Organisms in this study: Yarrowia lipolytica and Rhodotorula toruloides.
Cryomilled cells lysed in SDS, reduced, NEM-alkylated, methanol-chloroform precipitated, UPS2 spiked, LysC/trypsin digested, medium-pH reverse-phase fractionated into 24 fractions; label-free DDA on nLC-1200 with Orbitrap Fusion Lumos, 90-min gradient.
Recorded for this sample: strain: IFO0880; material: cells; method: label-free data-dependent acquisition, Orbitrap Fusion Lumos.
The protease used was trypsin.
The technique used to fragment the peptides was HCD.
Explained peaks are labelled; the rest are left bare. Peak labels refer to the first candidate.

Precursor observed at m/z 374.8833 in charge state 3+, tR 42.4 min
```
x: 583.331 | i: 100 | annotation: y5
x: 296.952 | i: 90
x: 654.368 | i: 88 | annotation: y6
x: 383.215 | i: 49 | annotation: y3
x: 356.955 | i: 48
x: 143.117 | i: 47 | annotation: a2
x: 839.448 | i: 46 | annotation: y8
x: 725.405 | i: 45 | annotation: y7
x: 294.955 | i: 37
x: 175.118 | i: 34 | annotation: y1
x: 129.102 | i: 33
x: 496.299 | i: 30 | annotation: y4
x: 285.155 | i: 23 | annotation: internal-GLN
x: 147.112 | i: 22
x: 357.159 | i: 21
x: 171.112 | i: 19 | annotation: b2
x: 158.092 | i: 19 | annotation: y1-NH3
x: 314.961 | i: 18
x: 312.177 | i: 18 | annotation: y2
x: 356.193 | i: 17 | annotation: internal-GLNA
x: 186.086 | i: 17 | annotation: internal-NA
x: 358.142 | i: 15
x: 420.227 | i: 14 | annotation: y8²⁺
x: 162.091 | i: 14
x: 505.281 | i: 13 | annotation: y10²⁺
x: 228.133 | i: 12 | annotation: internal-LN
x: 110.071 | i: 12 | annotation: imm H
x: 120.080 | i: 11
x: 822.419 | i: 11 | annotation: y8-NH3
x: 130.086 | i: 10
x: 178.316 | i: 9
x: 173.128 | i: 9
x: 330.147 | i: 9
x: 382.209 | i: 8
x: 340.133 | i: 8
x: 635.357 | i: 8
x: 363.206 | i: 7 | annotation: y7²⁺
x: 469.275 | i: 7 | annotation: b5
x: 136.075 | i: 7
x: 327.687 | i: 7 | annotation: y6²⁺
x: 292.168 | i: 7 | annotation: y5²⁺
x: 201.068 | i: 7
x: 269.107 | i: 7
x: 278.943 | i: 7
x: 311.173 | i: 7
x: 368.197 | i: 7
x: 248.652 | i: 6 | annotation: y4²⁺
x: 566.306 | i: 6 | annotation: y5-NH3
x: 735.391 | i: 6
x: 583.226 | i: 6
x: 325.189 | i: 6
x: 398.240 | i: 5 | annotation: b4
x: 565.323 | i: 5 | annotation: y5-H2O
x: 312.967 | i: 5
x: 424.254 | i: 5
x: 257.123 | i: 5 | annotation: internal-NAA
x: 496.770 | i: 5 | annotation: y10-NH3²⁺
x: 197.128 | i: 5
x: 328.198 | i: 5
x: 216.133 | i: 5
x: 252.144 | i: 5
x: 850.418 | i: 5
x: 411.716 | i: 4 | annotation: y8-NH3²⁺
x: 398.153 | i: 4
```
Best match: IGLNAASLAHR
Confidence: very high
Mods: none; Molecular formula: C48H83N17O14; Calculated monoisotopic mass: 1121.6305 Da; Measured neutral mass: 1121.628 Da; Residues the ladder does not order: none